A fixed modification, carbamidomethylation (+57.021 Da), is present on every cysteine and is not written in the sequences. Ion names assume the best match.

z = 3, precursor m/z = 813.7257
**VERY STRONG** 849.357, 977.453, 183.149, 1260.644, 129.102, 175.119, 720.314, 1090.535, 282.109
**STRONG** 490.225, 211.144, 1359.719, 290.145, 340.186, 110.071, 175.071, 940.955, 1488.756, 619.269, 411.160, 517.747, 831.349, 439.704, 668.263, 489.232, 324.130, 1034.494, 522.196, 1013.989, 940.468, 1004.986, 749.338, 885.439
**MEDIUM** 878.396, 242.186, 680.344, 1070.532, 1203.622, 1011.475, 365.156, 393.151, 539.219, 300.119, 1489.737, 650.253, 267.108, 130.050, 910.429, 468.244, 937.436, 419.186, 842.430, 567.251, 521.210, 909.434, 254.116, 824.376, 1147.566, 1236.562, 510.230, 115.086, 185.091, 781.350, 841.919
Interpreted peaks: imm. H = 110.071, a2 = 175.071, y1 = 175.119, int(PL-CO) = 183.149, int(SP) = 185.091, int(PL) = 211.144, int(LK) = 242.186, int(HE) = 267.108, b3-H2O = 282.109, y2 = 290.145, b3 = 300.119, int(GHE) = 324.130, int(PLE) = 340.186, int(SGHE) = 411.160, y3 = 419.186, int(PLEQ) = 468.244, y8(2+) = 489.232, y4 = 490.225, y5 = 619.269, y6 = 720.314, y7-H2O = 831.349, y15(2+) = 841.919, y7 = 849.357, y16(2+) = 885.439, y17-H2O(2+) = 940.468, y17-NH3(2+) = 940.955, y8 = 977.453, y18-H2O(2+) = 1004.986, y18(2+) = 1013.989, y19(2+) = 1070.532, y9 = 1090.535, y10 = 1203.622, b12 = 1236.562, y11 = 1260.644, y12 = 1359.719, y13 = 1488.756
What it could be:
  DSPLEQSGHEVGILKETEAEDR (confidence 0.99)
Modified residues: none
Formula: C101H163N29O41
Monoisotopic mass: 2438.1561 Da
Precursor mass error: -0.4 ppm
Bond coverage: 17 of 21
Order not shown by the fragments: D1-P3, E5-Q6, G8-H9

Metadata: Recorded for this sample: run type: standard. How were the ions fragmented? By HCD. Sample: chemically synthesised peptides.